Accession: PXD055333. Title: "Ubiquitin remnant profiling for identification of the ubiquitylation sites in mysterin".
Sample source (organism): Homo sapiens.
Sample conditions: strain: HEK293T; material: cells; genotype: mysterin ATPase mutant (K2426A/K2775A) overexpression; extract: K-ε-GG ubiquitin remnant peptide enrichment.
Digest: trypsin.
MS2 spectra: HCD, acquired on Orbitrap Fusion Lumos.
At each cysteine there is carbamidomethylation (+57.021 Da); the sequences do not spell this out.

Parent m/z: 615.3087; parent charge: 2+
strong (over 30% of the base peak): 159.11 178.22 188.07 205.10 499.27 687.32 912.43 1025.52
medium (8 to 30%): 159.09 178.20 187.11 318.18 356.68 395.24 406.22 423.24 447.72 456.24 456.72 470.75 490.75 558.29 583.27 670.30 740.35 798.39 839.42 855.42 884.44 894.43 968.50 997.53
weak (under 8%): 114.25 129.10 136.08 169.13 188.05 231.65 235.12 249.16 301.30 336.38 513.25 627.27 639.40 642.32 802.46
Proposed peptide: SVVHCSK[GG]IW [0.99]
Modified residues: a diglycine remnant of ubiquitin on K7 | Molecular formula: C54H84N16O15S | Precursor mass error: +0.5 ppm | Bond coverage: 6 of 8 | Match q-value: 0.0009 | Organism: Homo sapiens | Precursor neutral mass: 1228.603 Da | Termini: one end was not made by the enzyme | Stretches of unproven order: S1-V2, V3-H4
Matched peaks: 205.10 is y(1); 912.43 is b(7); 1025.52 is b(8); 159.11 is a(2); 318.18 is y(2); 187.11 is b(2); 894.43 is b(7)-H2O; 423.24 is b(4); 583.27 is b(5); 670.30 is b(6); 159.09 is Imm-W; 447.72 is b(7)-H2O 2+; 456.72 is b(7) 2+; 884.44 is a(7); 997.53 is a(8); 395.24 is a(4); 513.25 is y(7)-H2O 2+